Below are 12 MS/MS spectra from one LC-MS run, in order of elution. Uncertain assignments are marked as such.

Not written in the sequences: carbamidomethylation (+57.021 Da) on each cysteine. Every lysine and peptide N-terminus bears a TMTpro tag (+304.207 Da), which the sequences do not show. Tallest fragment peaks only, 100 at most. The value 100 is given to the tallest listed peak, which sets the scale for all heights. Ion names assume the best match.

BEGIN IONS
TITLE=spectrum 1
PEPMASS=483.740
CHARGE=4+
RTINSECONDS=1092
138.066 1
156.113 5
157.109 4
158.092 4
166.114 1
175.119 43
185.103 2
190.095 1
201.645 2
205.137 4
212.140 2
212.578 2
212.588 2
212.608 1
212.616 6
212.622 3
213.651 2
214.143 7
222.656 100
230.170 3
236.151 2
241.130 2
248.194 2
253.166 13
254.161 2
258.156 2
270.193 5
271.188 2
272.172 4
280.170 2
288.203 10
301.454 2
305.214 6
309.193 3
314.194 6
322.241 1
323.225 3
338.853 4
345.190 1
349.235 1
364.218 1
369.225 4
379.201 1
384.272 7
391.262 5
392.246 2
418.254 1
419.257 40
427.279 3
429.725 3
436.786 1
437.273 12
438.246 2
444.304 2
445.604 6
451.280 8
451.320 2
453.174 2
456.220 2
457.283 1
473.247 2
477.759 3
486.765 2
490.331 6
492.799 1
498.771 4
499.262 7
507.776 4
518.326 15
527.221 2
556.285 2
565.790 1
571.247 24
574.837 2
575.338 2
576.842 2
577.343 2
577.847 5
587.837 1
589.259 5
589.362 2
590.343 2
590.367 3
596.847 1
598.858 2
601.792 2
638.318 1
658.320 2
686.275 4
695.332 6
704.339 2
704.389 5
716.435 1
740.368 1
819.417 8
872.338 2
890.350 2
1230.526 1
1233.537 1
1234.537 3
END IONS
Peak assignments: 175.119 y1; 166.114 y2++; 444.304 y3; 222.656 y3++; 280.170 y4++; 419.257 b1; 518.326 b2; 589.362 b3; 704.389 b4; 819.417 b5; 157.109 y1-H2O; 158.092 y1-NH3; 314.194 y2-NH3; 427.279 y3-NH3; 214.143 y3-NH3++; 379.201 y6-H3PO4++; 507.776 y8-H3PO4++; 658.320 y11-H3PO4++; 695.332 b10-H3PO4++; 391.262 a1; 490.331 a2; 258.156 TR internal; 270.193 LR internal; 305.214 whole tag; 590.367 b3 isotope
Peptide: NVADDTRS(ph)EDLRR selected as M+1 (prob. 0.90); NVADDT(ph)RSEDLRR selected as M+1 (prob. 0.05)

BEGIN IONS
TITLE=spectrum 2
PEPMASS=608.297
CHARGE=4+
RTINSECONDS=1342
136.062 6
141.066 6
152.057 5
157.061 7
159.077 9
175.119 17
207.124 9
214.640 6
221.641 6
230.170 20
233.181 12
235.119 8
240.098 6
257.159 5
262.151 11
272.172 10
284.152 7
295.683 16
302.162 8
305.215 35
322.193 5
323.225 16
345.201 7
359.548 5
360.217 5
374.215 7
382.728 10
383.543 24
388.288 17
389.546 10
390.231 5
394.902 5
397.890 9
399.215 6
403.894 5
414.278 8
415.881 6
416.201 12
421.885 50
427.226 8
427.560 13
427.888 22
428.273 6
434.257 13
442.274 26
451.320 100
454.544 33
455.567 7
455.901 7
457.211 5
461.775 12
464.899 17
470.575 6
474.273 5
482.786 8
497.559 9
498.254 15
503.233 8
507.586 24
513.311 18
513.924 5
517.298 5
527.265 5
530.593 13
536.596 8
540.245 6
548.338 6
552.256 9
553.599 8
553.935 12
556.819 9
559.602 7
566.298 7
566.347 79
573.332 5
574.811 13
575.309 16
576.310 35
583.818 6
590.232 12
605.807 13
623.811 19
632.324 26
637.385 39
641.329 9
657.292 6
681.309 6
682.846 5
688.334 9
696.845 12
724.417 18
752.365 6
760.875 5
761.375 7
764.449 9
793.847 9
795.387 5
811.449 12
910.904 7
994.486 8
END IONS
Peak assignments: 451.320 y1; 566.347 y2; 637.385 y3; 724.417 y4; 811.449 y5; 434.257 b1; 295.683 b2++; 482.786 b5++; 322.193 b5+++; 416.201 b7+++; 681.309 b8++; 454.544 b8+++; 497.559 b9+++; 540.245 b10+++; 548.338 y2-H2O; 573.332 b2-NH3; 474.273 b5-NH3++; 517.298 b6-H3PO4++; 574.811 b7-H3PO4++; 632.324 b8-H3PO4++; 696.845 b9-H3PO4++; 760.875 b10-H3PO4++; 305.215 whole tag; 575.309 b7-H3PO4++ isotope; 761.375 b10-H3PO4++ isotope
Peptide: ERFARS(ph)DDEQSSADK selected as M+1 (prob. 0.90)

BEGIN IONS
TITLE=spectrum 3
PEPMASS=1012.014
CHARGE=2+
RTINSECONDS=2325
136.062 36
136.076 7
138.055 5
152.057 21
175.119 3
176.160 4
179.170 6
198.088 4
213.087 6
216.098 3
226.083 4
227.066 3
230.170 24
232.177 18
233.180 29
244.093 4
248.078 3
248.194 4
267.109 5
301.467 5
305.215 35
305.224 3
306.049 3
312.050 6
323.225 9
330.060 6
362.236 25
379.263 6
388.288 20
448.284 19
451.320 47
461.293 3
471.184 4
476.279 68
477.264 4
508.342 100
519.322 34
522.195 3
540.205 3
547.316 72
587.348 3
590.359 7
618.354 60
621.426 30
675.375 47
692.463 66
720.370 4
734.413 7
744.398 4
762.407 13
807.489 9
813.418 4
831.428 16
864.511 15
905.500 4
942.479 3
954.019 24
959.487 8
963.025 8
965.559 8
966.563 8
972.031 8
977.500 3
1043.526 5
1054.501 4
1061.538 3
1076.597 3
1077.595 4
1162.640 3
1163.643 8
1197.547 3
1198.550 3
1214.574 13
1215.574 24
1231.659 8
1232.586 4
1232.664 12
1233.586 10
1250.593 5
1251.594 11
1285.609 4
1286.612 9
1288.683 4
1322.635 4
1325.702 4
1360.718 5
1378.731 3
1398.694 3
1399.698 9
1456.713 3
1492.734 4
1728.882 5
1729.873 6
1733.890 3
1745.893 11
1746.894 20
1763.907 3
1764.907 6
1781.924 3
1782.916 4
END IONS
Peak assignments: 451.320 y1; 508.342 y2; 621.426 y3; 692.463 y4; 807.489 y5; 864.511 y6; 965.559 y7; 362.236 b1; 476.279 b2; 547.316 b3; 618.354 b4; 675.375 b5; 762.407 b6; 1076.597 y8-NH3; 1162.640 y9-H3PO4; 744.398 b6-H2O; 831.428 b7-H3PO4; 959.487 b8-H3PO4; 1232.586 b11-H3PO4; 448.284 a2; 519.322 a3; 590.359 a4; 734.413 a6; 198.088 AGS-H2O internal; 216.098 AGS internal; 244.093 GDA internal; 305.215 whole tag; 966.563 y7 isotope; 1077.595 y8-NH3 isotope; 1163.643 y9-H3PO4 isotope; 1233.586 b11-H3PO4 isotope
Peptide: GNAAGSS(ph)QTGDALGK selected as M+1 (prob. 0.95)

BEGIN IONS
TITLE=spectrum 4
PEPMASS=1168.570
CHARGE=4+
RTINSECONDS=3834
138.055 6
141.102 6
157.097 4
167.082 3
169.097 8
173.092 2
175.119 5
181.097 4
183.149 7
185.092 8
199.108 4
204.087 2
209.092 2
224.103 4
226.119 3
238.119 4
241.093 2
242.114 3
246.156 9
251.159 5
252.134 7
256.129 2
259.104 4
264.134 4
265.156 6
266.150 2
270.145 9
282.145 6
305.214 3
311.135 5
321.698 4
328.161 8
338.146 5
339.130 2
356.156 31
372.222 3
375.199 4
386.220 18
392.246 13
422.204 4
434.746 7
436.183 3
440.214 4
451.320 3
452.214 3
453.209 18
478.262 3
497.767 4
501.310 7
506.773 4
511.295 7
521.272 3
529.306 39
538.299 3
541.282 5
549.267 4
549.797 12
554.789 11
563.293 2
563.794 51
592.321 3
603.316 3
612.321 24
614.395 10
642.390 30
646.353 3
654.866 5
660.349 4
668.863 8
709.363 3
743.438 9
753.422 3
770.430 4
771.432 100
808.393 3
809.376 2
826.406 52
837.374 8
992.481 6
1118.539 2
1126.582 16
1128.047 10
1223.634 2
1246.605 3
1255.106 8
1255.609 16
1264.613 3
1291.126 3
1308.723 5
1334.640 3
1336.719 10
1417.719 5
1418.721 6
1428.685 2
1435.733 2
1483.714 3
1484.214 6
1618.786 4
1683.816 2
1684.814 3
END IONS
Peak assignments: nothing assigned
Peptide: unknown

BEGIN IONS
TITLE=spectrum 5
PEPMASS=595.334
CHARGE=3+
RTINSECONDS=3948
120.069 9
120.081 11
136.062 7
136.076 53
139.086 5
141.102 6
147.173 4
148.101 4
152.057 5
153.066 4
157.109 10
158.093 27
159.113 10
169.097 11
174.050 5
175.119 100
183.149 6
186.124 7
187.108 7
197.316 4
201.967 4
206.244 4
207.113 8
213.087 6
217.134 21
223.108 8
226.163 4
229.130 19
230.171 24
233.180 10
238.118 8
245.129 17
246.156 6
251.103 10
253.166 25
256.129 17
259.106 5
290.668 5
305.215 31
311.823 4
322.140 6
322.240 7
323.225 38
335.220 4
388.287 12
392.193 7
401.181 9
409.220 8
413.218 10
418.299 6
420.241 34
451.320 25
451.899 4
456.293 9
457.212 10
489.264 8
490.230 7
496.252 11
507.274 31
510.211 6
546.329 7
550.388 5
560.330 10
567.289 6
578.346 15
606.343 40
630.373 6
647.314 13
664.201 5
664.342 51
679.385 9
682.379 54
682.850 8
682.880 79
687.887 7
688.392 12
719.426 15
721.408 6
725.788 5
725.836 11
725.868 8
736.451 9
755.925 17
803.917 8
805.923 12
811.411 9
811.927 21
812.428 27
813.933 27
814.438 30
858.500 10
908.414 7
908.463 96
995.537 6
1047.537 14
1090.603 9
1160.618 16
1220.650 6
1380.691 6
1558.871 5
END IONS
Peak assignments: 175.119 y1; 246.156 y2; 409.220 y3; 496.252 y4; 567.289 y5; 664.342 y6; 811.411 y7; 908.463 y8; 682.379 y12++; 420.241 b1; 507.274 b2; 606.343 b3; 719.426 b4; 560.330 b7++; 687.887 b10++; 157.109 y1-H2O; 158.093 y1-NH3; 229.130 y2-NH3; 392.193 y3-NH3; 647.314 y6-NH3; 1047.537 y9-NH3; 1160.618 y10-NH3; 489.264 b2-H2O; 858.500 b5-NH3; 578.346 a3; 141.102 PA-CO internal; 159.113 SV-CO internal; 169.097 PA internal; 187.108 SV internal; 217.134 PF-CO internal; 223.108 SY-CO internal; 238.118 PAS-H2O internal; 245.129 PF internal; 251.103 SY internal; 256.129 PAS internal; 322.140 ASY internal; 413.218 PFPA internal; 456.293 SVLR internal; 490.230 PASYA internal; 120.081 immonium F; 136.076 immonium Y; 305.215 whole tag; 682.880 y12++ isotope; 688.392 b10++ isotope
Peptide: DSVLRPFPASYAR selected as M+1 (prob. 0.99)

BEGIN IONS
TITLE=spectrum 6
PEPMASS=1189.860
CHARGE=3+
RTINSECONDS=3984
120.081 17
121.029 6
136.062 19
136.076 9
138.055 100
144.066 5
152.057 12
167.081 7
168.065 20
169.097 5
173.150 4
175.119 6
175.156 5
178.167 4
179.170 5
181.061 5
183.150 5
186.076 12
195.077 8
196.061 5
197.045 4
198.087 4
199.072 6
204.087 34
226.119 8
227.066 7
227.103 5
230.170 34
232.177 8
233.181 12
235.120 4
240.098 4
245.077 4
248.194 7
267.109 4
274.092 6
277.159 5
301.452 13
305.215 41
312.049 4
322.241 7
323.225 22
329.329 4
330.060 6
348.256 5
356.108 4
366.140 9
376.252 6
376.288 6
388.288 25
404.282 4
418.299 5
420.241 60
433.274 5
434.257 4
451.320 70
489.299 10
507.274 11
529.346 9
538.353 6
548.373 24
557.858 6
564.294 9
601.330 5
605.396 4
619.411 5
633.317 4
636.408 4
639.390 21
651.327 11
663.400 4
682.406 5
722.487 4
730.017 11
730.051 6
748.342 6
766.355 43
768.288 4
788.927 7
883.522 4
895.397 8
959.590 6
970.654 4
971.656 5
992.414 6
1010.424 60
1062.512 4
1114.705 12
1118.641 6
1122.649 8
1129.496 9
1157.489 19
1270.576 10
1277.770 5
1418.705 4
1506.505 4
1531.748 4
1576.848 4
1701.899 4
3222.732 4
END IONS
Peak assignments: 451.320 y1; 970.654 y3; 529.346 y4++; 1114.705 y5; 557.858 y5++; 1277.770 y6; 639.390 y6++; 420.241 b1; 507.274 b2; 564.294 b3; 651.327 b4; 766.355 b5; 895.397 b6; 1010.424 b7; 1157.489 b8; 1270.576 b9; 1576.848 y9-H3PO4; 788.927 y9-H3PO4++; 633.317 b4-H2O; 748.342 b5-H2O; 992.414 b7-H2O; 1129.496 a8; 120.081 immonium F; 136.076 immonium Y; 305.215 whole tag; 971.656 y3 isotope
Peptide: DSGSDEDFLM(ox)EDDDDS(ph)DYGSSKK selected as M+2 (prob. 0.99)

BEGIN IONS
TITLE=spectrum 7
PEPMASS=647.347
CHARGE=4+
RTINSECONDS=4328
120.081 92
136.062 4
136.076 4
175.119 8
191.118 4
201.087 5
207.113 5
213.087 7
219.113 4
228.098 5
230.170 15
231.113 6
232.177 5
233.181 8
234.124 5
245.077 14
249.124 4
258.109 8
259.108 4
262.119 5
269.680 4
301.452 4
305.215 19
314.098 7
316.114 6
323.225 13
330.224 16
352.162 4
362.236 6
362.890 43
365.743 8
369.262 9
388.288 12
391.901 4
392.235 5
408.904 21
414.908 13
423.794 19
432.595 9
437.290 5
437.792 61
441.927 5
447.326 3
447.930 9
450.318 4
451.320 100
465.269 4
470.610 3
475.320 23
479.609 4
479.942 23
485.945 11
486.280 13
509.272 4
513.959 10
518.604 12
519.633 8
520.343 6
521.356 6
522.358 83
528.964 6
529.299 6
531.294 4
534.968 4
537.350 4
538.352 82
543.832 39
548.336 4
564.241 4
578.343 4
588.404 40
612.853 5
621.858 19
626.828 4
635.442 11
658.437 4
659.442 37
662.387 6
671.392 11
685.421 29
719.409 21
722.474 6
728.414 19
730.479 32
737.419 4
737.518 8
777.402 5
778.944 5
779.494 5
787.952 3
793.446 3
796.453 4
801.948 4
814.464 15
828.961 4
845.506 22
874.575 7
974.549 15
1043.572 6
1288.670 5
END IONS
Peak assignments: 451.320 y1; 538.352 y2; 269.680 y2++; 685.421 y3; 814.464 y4; 737.518 b1; 369.262 b1++; 874.575 b2; 437.792 b2++; 543.832 b4++; 362.890 b4+++; 777.402 b8++; 518.604 b8+++; 520.343 y2-H2O; 796.453 y4-H2O; 578.343 b5-H3PO4++; 621.858 b6-H3PO4++; 671.392 b7-H3PO4++; 728.414 b8-H3PO4++; 801.948 b9-H3PO4++; 191.118 FA-CO internal; 201.087 AE internal; 213.087 PD internal; 219.113 FA internal; 234.124 NF-CO internal; 262.119 NF internal; 120.081 immonium F; 305.215 whole tag
Peptide: KHPDS(ph)SVNFAEFSK selected as M+1 (prob. 0.85); KHPDSS(ph)VNFAEFSK selected as M+1 (prob. 0.10)

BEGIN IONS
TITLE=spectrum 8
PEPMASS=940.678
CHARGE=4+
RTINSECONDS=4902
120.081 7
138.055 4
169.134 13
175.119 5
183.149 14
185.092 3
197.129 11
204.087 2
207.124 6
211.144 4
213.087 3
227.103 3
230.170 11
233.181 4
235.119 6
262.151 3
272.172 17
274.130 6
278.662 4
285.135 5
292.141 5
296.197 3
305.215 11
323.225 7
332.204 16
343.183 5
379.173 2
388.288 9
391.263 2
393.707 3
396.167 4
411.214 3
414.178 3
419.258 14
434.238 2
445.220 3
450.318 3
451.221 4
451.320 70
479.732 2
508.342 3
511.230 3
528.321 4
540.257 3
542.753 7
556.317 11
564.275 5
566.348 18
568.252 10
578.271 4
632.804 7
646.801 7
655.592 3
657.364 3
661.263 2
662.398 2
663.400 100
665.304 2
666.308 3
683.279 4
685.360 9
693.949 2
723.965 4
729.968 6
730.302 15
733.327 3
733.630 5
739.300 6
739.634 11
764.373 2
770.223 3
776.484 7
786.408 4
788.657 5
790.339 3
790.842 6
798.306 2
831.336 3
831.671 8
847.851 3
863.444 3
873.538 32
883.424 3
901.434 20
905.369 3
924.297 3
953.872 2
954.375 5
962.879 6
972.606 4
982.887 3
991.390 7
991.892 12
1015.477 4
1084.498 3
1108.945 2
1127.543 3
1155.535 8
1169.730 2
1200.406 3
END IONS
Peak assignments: 451.320 y1; 566.348 y2; 663.400 y3; 332.204 y3++; 776.484 y4; 873.538 y5; 972.606 y6; 991.892 b17-H3PO4++; 292.141 GPH internal; 296.197 PVV internal; 396.167 HFE-H2O internal; 414.178 HFE internal; 511.230 PHFE internal; 120.081 immonium F; 305.215 whole tag
Peptide: SHETDGGS(ph)AHGDEEDDGPHFEPVVPLPDK selected as M+1 (prob. 0.45); SHET(ph)DGGSAHGDEEDDGPHFEPVVPLPDK selected as M+1 (prob. 0.25); S(ph)HETDGGSAHGDEEDDGPHFEPVVPLPDK selected as M+1 (prob. 0.20)

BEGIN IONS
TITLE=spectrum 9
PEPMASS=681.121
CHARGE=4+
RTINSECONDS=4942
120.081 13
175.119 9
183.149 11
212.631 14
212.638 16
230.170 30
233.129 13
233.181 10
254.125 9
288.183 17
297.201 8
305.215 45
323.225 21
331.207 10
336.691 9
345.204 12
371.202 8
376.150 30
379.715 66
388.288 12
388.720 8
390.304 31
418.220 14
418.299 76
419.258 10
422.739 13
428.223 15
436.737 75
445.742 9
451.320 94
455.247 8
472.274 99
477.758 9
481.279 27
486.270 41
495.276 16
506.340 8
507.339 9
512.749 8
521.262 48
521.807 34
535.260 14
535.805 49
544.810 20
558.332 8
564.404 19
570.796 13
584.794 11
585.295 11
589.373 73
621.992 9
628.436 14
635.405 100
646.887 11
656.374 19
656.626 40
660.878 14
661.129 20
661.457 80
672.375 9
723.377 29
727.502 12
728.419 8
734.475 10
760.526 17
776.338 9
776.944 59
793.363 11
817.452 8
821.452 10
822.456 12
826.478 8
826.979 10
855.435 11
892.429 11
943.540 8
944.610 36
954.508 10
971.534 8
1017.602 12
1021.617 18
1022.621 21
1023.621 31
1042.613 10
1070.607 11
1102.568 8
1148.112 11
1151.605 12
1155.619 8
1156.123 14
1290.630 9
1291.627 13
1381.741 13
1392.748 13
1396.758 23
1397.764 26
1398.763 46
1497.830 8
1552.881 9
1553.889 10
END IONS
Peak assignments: 451.320 y1; 564.404 y2; 661.457 y3; 760.526 y4; 589.373 y7++; 646.887 y8++; 728.419 y9++; 1552.881 y10; 776.944 y10++; 826.478 y11++; 1151.605 y16++; 419.258 b1; 288.183 b2++; 345.204 b3++; 535.260 b6++; 584.794 b7++; 558.332 b2-NH3; 672.375 b3-NH3; 336.691 b3-NH3++; 379.715 b4-H3PO4++; 436.737 b5-H3PO4++; 971.534 b6-H3PO4; 486.270 b6-H3PO4++; 1070.607 b7-H3PO4; 535.805 b7-H3PO4++; 723.377 b10-H3PO4++; 656.374 precursor-H3PO4++++; 376.150 PYD internal; 418.220 FNR internal; 793.363 PYDFNR internal; 120.081 immonium F; 305.215 whole tag; 585.295 b7++ isotope; 656.626 precursor-H3PO4++++ isotope; 826.979 y11++ isotope; 1553.889 y10 isotope
Peptide: NRNS(ph)NVVPYDFNRVPLK selected as M+1 (prob. 0.99)

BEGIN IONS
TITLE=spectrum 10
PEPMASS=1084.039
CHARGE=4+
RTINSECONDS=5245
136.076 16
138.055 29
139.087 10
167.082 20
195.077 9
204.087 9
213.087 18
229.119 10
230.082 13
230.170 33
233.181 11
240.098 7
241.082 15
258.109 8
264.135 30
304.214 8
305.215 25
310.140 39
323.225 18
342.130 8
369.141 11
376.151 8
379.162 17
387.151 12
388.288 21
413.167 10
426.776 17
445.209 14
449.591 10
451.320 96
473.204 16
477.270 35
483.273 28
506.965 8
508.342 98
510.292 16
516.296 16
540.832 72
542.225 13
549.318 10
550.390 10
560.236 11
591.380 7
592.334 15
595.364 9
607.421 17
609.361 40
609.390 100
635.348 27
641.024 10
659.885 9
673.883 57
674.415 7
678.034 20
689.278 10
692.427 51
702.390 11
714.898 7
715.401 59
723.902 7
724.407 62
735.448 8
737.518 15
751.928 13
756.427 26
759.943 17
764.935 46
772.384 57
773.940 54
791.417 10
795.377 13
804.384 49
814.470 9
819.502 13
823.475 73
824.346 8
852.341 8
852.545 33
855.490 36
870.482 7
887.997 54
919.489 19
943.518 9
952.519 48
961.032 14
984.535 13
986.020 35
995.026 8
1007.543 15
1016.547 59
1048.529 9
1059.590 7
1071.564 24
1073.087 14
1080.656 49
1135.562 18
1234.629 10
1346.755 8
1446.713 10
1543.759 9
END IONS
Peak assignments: 451.320 y1; 508.342 y2; 609.390 y3; 756.427 y4; 919.489 y5; 1048.529 y6; 1135.562 y7; 804.384 y11++; 737.518 b1; 852.545 b2; 426.776 b2++; 1080.656 b4; 540.832 b4++; 609.361 b5++; 1346.755 b6; 673.883 b6++; 449.591 b6+++; 724.407 b7++; 483.273 b7+++; 773.940 b8++; 516.296 b8+++; 823.475 b9++; 549.318 b9+++; 887.997 b10++; 592.334 b10+++; 952.519 b11++; 635.348 b11+++; 1016.547 b12++; 678.034 b12+++; 1073.087 b13++; 591.380 y3-H2O; 692.427 y4-CH4SO; 855.490 y5-CH4SO; 984.535 y6-CH4SO; 1071.564 y7-CH4SO; 1234.629 y8-CH4SO; 1446.713 y10-CH4SO; 1543.759 y11-CH4SO; 772.384 y11-CH4SO++; 795.377 y11-H2O++; 715.401 b7-H2O++; 764.935 b8-H2O++; 814.470 b9-H2O++; 943.518 b11-H2O++; 1007.543 b12-H2O++; 213.087 PD internal; 229.119 DI internal; 240.098 EQ-H2O internal; 258.109 EQ internal; 310.140 PPD internal; 369.141 EEQ-H2O internal; 376.151 PDY internal; 387.151 EEQ internal; 473.204 PPDY internal; 560.236 PPDYS internal; 689.278 PPDYSE internal; 136.076 immonium Y; 305.215 whole tag
Peptide: KDIDHETVVEEQIIGENS(ph)PPDYSEYM(ox)TGK selected as M+1 (prob. 0.85); KDIDHETVVEEQIIGENSPPDY(ph)SEYM(ox)TGK selected as M+1 (prob. 0.10)

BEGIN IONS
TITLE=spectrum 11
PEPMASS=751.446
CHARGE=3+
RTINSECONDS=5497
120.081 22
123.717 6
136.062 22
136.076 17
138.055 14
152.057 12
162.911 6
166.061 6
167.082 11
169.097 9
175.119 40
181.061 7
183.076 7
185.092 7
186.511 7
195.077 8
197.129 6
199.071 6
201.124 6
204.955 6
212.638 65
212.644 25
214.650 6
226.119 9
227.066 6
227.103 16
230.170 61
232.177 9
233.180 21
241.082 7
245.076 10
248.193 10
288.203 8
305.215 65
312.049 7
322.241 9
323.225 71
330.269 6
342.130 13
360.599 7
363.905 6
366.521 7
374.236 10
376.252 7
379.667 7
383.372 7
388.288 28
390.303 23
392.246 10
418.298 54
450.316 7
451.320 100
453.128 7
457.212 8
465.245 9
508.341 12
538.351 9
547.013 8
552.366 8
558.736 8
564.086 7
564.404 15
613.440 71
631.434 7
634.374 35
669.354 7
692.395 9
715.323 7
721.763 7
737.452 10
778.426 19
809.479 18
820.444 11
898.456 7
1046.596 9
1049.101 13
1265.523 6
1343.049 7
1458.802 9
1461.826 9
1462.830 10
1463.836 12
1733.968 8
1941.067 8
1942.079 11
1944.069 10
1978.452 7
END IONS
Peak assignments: 175.119 y1; 288.203 y2; 613.440 y5; 737.452 y10++; 809.479 y12++; 418.298 b1; 634.374 b3; 778.426 b5; 1733.968 b11-H2O; 390.303 a1; 305.215 whole tag
Peptide: ITDGSPSKEDLLVLR selected as M+1 (prob. 0.80)

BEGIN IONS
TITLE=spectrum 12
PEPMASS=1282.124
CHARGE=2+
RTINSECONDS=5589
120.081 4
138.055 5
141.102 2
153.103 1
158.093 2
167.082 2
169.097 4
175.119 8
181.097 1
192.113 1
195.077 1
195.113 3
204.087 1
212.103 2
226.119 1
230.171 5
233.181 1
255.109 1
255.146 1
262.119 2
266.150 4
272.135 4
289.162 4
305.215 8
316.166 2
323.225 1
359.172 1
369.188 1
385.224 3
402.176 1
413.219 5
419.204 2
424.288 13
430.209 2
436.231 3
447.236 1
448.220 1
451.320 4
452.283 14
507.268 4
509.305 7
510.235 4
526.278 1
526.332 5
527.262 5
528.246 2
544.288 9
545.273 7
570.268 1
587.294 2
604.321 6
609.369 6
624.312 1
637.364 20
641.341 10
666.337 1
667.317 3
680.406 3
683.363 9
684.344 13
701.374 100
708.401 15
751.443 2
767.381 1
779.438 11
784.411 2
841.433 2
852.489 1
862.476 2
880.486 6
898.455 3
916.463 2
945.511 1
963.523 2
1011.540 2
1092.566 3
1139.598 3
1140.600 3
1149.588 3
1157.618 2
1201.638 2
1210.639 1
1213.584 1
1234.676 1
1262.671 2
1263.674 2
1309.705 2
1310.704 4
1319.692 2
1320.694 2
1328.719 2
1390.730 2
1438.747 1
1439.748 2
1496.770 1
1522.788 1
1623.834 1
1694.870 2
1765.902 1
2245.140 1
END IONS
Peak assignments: 175.119 y1; 289.162 y2; 436.231 y3; 507.268 y4; 604.321 y5; 701.374 y6; 452.283 b1; 509.305 b2; 637.364 b3; 708.401 b4; 779.438 b5; 880.486 b6; 1213.584 b9; 158.093 y1-NH3; 272.135 y2-NH3; 419.204 y3-NH3; 587.294 y5-NH3; 684.344 y6-NH3; 784.411 y7-H3PO4; 841.433 y8-H3PO4; 898.455 y9-H3PO4; 1011.540 y10-H3PO4; 1139.598 y12-H3PO4; 667.317 y13-NH3++; 1309.705 y14-H3PO4; 1438.747 y15-H3PO4; 862.476 b6-H2O; 963.523 b7-CH4SO; 1092.566 b8-CH4SO; 1149.588 b9-CH4SO; 1262.671 b10-CH4SO; 1319.692 b11-CH4SO; 1390.730 b12-CH4SO; 424.288 a1; 609.369 a3; 680.406 a4; 751.443 a5; 852.489 a6; 141.102 PA-CO internal; 169.097 PA internal; 195.113 PP internal; 262.119 FN internal; 266.150 PPA internal; 316.166 PAF internal; 413.219 PPAF internal; 430.209 PAFN internal; 527.262 PPAFN internal; 120.081 immonium F; 305.215 whole tag; 1140.600 y12-H3PO4 isotope; 1263.674 b10-CH4SO isotope; 1320.694 b11-CH4SO isotope; 1439.748 y15-H3PO4 isotope
Peptide: FGQAATM(ox)EGIGAIGGT(ph)PPAFNR (prob. 0.99)

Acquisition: Species: Mus musculus. Experimental condition: run type: fraction series; material: leukemia cells from xenograft; health: CRLF2-rearranged Ph-like B-cell acute lymphoblastic leukemia; treatment: ruxolitinib in vivo; extract: TiO2 phosphopeptide enrichment; mixed channels: ruxolitinib 0, 3, 7, 28, 56 days in two xenograft models; fraction: 11. Proteolysis: trypsin. Acquisition details: instrument Q Exactive HF, fragmentation HCD.